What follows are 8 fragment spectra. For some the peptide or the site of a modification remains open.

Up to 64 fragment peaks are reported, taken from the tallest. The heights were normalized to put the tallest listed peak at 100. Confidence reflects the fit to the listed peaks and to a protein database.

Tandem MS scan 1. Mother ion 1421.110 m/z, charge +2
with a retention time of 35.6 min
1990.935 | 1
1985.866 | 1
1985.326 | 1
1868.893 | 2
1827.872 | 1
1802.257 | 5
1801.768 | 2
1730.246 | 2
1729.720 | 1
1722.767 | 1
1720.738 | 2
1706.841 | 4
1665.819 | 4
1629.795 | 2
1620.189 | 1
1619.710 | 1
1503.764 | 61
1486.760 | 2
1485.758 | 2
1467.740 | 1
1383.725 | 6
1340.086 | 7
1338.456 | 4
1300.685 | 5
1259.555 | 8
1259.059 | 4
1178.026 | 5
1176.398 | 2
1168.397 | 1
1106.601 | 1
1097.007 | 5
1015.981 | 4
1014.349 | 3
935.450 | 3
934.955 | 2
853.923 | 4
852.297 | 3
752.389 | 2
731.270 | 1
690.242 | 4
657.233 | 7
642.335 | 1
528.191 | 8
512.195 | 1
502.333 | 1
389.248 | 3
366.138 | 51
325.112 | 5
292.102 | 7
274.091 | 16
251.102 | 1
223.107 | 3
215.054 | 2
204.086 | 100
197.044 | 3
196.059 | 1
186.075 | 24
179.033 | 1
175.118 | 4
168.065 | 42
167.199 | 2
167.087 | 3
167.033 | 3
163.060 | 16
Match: SYFSSLNLTIR carrying about 1541 Da of N-glycan of unsettled composition
Confidence: highly likely
Measured neutral mass: 2840.205 Da
Annotated peaks: 168.065 -> HexNAc-2H2O, 175.118 -> y1, 186.075 -> HexNAc-H2O, 204.086 -> HexNAc, 223.107 -> a2, 251.102 -> b2, 366.138 -> HexHexNAc, 389.248 -> y3, 502.333 -> y4, 528.191 -> Hex2HexNAc, 752.389 -> Y1^2+, 853.923 -> Y2^2+, 934.955 -> Y3^2+, 935.450 -> Y3^2+ M+1, 1015.981 -> Y4^2+, 1097.007 -> Y5^2+, 1300.685 -> Y0, 1503.764 -> Y1, 1706.841 -> Y2, 1868.893 -> Y3

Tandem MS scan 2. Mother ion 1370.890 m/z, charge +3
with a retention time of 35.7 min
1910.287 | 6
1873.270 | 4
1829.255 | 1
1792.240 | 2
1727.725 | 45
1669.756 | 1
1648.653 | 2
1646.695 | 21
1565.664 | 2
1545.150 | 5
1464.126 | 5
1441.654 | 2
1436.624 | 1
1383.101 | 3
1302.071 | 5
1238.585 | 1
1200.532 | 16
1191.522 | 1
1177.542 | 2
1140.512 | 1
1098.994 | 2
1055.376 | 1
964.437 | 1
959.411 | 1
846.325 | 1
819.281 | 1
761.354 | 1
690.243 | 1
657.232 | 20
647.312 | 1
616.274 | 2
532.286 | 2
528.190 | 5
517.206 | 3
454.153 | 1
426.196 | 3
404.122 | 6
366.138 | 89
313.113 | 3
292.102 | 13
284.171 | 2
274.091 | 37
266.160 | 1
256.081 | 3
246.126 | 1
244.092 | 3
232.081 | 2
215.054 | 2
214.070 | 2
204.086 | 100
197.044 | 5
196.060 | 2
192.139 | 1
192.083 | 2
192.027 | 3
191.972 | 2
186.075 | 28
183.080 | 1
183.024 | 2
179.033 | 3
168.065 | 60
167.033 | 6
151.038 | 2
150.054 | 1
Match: DQC(cam)IVDDITYNVN(HexNAc4Hex5NeuAc1)DTFHK
Confidence: highly likely
Calculated mass: 4109.6564 Da
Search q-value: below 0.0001
Measured neutral mass: 4109.648 Da
Annotated peaks: 168.065 -> HexNAc-2H2O, 186.075 -> HexNAc-H2O, 204.086 -> HexNAc, 244.092 -> b2, 266.160 -> y2-H2O, 274.091 -> NeuAc-H2O, 284.171 -> y2, 292.102 -> NeuAc, 366.138 -> HexHexNAc, 404.122 -> b3, 517.206 -> b4, 528.190 -> Hex2HexNAc, 532.286 -> y4, 616.274 -> b5, 647.312 -> y5, 657.232 -> HexHexNAcNeuAc, 761.354 -> y6, 846.325 -> b7, 959.411 -> b8, 1098.994 -> Y0^2+, 1200.532 -> Y1^2+, 1238.585 -> y10, 1302.071 -> Y2^2+, 1383.101 -> Y3^2+, 1436.624 -> b12, 1464.126 -> Y4^2+, 1545.150 -> Y5^2+

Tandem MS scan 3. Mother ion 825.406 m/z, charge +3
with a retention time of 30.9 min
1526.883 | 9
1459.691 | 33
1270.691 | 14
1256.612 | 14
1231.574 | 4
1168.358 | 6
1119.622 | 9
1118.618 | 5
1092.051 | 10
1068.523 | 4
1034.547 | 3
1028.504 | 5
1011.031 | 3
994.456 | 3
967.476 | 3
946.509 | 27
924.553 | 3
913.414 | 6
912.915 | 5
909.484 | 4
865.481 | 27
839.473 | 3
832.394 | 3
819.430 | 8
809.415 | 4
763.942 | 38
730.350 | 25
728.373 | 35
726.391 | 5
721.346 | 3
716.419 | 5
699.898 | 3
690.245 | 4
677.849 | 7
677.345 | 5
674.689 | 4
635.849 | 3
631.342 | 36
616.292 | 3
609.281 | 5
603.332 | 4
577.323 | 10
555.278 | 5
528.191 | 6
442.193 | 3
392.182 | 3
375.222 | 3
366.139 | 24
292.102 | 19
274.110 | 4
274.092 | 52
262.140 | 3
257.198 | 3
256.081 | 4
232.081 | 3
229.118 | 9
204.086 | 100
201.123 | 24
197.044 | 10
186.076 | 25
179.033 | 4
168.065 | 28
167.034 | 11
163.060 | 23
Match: KKPT(O-HexNAc1Hex1NeuAc2)ENIIIDLDK
Confidence: highly likely
Calculated mass: 2473.1946 Da
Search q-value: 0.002
Measured neutral mass: 2473.196 Da
Annotated peaks: 168.065 -> HexNAc-2H2O, 186.076 -> HexNAc-H2O, 201.123 -> internal-ID-CO, 204.086 -> HexNAc, 229.118 -> internal-ID, 257.198 -> b2, 262.140 -> y2, 274.092 -> NeuAc-H2O, 292.102 -> NeuAc, 366.139 -> HexHexNAc, 375.222 -> y3, 442.193 -> internal-PTEN, 555.278 -> internal-PTENI, 577.323 -> Y1^3+, 603.332 -> y5, 635.849 -> y11^2+, 699.898 -> y12^2+, 716.419 -> y6, 763.942 -> Y0^2+, 865.481 -> Y1^2+, 924.553 -> b8, 1270.691 -> y11, 1526.883 -> Y0

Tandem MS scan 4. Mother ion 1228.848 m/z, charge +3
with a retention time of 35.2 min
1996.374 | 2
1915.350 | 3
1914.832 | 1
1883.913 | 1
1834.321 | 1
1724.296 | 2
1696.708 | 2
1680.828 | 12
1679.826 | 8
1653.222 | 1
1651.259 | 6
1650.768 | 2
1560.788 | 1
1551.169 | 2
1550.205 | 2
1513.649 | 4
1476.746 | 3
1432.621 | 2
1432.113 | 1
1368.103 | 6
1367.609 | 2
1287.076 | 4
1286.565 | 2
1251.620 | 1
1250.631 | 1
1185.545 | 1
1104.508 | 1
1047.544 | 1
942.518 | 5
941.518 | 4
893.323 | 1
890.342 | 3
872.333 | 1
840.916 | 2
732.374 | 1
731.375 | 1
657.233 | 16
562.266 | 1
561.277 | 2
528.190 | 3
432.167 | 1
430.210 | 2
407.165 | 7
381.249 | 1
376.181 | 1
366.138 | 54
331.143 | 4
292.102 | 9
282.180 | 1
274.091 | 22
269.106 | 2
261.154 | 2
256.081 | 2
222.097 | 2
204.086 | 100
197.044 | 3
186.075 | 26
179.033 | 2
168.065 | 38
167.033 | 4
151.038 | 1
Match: C(cam)GLVPVLAENYNK plus an N-glycan near 2206 Da; its composition is open, taking the precursor as the M+2 isotope peak
Confidence: highly likely
Measured neutral mass: 3683.522 Da
Annotated peaks: 168.065 -> HexNAc-2H2O, 186.075 -> HexNAc-H2O, 204.086 -> HexNAc, 261.154 -> y2, 274.091 -> NeuAc-H2O, 292.102 -> NeuAc, 331.143 -> b3, 366.138 -> HexHexNAc, 381.249 -> internal-PVLA, 430.210 -> b4, 528.190 -> Hex2HexNAc, 657.233 -> HexHexNAcNeuAc, 1047.544 -> y9, 1476.746 -> Y0, 1679.826 -> Y1, 1680.828 -> Y1 M+1

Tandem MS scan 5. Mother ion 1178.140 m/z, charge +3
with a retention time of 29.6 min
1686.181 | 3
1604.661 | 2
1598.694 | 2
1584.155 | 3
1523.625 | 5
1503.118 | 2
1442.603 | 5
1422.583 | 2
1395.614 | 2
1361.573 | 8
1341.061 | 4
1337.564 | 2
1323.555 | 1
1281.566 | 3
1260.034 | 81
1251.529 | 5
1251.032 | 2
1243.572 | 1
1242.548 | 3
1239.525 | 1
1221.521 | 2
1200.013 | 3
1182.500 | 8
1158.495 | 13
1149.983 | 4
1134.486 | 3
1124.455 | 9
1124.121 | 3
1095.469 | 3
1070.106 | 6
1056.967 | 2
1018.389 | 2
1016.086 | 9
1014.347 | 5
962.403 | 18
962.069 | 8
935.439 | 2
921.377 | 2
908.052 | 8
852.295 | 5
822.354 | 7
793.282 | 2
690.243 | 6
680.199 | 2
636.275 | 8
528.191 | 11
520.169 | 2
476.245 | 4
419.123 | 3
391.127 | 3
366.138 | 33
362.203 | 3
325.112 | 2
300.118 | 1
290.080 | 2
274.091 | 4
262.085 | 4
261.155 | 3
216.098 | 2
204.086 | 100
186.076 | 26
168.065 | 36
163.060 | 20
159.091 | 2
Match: TC(cam)EEC(cam)LKN(HexNAc2Hex5)VSC(cam)LWC(cam)NTNK
Confidence: highly likely
Calculated mass: 3531.4032 Da
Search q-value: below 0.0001
Measured neutral mass: 3531.398 Da
Annotated peaks: 159.091 -> imm(W), 168.065 -> HexNAc-2H2O, 186.076 -> HexNAc-H2O, 204.086 -> HexNAc, 216.098 -> internal-NT, 261.155 -> y2, 262.085 -> b2, 290.080 -> internal-C(cam)E, 362.203 -> y3, 366.138 -> HexHexNAc, 391.127 -> b3, 419.123 -> internal-C(cam)EE, 476.245 -> y4, 520.169 -> b4, 528.191 -> Hex2HexNAc, 636.275 -> y5, 680.199 -> b5, 793.282 -> b6, 822.354 -> y6, 908.052 -> Y2^3+, 921.377 -> b7, 935.439 -> y7, 962.069 -> Y3^3+, 962.403 -> Y3^3+ M+1, 1016.086 -> Y4^3+, 1018.389 -> b8-NH3, 1070.106 -> Y5^3+, 1095.469 -> y8, 1134.486 -> b9, 1158.495 -> Y0^2+, 1182.500 -> y9, 1221.521 -> b10, 1260.034 -> Y1^2+, 1281.566 -> y10, 1361.573 -> Y2^2+, 1395.614 -> y11, 1442.603 -> Y3^2+, 1523.625 -> Y4^2+, 1604.661 -> Y5^2+

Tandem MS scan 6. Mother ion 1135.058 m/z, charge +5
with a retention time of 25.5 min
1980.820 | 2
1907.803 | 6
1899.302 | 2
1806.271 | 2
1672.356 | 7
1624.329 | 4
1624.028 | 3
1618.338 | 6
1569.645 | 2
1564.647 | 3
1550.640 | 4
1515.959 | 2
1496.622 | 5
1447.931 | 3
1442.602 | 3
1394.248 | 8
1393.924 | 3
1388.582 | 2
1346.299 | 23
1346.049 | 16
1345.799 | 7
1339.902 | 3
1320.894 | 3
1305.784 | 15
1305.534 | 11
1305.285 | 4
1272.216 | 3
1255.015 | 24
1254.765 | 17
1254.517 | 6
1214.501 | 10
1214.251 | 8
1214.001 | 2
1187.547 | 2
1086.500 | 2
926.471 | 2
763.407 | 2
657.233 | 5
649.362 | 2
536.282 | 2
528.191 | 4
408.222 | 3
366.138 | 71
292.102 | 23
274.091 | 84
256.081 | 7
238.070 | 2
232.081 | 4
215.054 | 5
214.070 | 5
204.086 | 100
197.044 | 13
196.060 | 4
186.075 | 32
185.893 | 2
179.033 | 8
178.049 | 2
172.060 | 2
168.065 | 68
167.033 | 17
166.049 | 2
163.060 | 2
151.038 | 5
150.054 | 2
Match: SC(cam)QDINEC(cam)EHRNHTC(cam)NLQQTC(cam)YNLQGGFK + an N-glycan of composition HexNAc4Hex5Fuc1NeuAc1 (+2059.735 Da) (site open)
Confidence: highly likely
Measured neutral mass: 5670.254 Da
Annotated peaks: 168.065 -> HexNAc-2H2O, 186.075 -> HexNAc-H2O, 204.086 -> HexNAc, 274.091 -> NeuAc-H2O, 292.102 -> NeuAc, 366.138 -> HexHexNAc, 408.222 -> y4, 528.191 -> Hex2HexNAc, 536.282 -> y5, 649.362 -> y6, 657.233 -> HexHexNAcNeuAc, 763.407 -> y7, 926.471 -> y8, 1086.500 -> y9, 1187.547 -> y10, 1254.517 -> b20-H2O^2+, 1320.894 -> Y1+Fuc^3+, 1339.902 -> Y2^3+, 1388.582 -> Y2+Fuc^3+, 1393.924 -> Y3^3+, 1394.248 -> Y3^3+ M+1, 1447.931 -> Y4^3+, 1806.271 -> Y0^2+, 1907.803 -> Y1^2+, 1980.820 -> Y1+Fuc^2+

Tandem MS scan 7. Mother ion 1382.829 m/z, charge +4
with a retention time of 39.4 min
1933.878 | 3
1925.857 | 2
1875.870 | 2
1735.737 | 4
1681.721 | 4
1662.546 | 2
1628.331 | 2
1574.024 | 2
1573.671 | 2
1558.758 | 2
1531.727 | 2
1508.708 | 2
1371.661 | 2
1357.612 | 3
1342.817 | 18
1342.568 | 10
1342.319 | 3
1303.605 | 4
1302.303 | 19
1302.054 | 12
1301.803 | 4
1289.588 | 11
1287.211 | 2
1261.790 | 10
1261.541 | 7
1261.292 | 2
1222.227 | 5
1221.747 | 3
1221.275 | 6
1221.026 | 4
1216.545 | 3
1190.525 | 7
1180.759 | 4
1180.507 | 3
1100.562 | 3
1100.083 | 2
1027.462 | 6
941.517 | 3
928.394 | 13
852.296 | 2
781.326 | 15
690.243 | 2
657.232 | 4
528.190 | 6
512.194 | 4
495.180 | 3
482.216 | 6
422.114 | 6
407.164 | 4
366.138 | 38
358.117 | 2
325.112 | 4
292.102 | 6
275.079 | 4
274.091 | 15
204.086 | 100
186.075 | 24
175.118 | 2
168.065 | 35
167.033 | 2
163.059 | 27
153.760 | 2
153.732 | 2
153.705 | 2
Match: no reliable match
Measured neutral mass: 5527.287 Da

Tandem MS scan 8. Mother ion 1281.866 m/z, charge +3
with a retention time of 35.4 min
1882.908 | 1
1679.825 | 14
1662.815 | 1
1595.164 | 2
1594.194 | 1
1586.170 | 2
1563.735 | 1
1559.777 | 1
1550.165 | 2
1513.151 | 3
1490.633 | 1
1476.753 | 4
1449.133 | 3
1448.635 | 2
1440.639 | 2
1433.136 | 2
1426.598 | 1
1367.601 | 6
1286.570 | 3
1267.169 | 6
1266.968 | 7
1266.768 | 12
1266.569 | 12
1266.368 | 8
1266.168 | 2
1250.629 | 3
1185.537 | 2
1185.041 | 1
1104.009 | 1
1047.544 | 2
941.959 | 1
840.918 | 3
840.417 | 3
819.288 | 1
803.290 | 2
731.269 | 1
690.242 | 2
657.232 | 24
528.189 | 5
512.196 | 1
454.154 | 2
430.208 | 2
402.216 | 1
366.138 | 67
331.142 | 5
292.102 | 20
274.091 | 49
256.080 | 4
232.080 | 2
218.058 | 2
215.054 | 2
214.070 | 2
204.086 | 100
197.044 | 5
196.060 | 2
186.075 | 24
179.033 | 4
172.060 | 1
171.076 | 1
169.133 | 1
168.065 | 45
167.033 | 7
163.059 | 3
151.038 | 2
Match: C(cam)GLVPVLAENYNK with an N-glycan of about 2367 Da, composition not settled
Confidence: highly likely
Measured neutral mass: 3842.576 Da
Annotated peaks: 168.065 -> HexNAc-2H2O, 186.075 -> HexNAc-H2O, 204.086 -> HexNAc, 218.058 -> b2, 274.091 -> NeuAc-H2O, 292.102 -> NeuAc, 331.142 -> b3, 366.138 -> HexHexNAc, 402.216 -> a4, 430.208 -> b4, 528.189 -> Hex2HexNAc, 657.232 -> HexHexNAcNeuAc, 840.417 -> Y1^2+, 840.918 -> Y1^2+ M+1, 941.959 -> Y2^2+, 1047.544 -> y9, 1104.009 -> Y4^2+, 1185.041 -> Y5^2+, 1185.537 -> Y5^2+ M+1, 1476.753 -> Y0, 1679.825 -> Y1, 1882.908 -> Y2

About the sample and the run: Proteins were proteolysed with trypsin. Peptides were fragmented with HCD.